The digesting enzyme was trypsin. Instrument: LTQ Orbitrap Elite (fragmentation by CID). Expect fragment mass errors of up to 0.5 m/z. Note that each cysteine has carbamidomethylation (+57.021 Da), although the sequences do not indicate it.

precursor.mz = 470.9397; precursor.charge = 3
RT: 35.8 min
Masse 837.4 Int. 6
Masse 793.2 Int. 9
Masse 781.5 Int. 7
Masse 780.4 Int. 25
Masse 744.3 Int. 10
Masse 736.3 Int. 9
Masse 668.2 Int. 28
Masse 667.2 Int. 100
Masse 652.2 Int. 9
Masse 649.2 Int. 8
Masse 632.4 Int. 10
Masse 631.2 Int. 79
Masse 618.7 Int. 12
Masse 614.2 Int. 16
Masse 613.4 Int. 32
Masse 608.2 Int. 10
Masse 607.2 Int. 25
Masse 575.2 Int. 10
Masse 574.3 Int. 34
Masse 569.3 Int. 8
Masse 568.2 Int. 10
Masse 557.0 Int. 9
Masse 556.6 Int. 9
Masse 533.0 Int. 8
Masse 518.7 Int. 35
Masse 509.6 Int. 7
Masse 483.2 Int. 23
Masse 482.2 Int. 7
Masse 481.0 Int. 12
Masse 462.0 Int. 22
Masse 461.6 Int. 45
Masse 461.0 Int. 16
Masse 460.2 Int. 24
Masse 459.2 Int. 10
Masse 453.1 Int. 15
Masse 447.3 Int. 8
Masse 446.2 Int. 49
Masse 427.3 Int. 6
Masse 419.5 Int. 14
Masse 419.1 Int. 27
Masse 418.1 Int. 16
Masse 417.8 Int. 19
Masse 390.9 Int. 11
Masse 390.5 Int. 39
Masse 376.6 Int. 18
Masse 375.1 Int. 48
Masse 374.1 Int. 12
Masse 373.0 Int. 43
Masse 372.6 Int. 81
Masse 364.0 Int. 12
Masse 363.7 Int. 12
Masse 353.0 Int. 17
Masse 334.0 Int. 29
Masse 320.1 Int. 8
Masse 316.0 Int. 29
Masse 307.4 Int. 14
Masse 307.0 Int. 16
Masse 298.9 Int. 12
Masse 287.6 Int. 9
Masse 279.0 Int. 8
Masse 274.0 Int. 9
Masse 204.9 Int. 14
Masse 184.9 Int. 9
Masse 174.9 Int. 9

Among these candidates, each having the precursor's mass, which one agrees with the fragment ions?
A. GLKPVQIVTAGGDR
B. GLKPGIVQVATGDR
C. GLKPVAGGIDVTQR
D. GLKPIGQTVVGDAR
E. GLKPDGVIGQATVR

Option E. How many b and y ions does each candidate match? 8 for A, 10 for B, 6 for C, 6 for D and 23 for E.

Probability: 0.99
Peak assignments:
174.9  y1
274.0  y2
287.6  y5²⁺
334.0  b7²⁺
372.6  y7²⁺
375.1  y3
390.5  b8²⁺
419.1  b9²⁺
446.2  y4
447.3  y4+i
483.2  b10²⁺ or a5
518.7  b11²⁺
556.6  y11²⁺
568.2  b6
574.3  y5
575.2  y5+i
618.7  b13²⁺
631.2  y6
632.4  y6+i
649.2  b7-H2O
667.2  b7
668.2  b7+i
744.3  y7
780.4  b8
781.5  b8+i
837.4  b9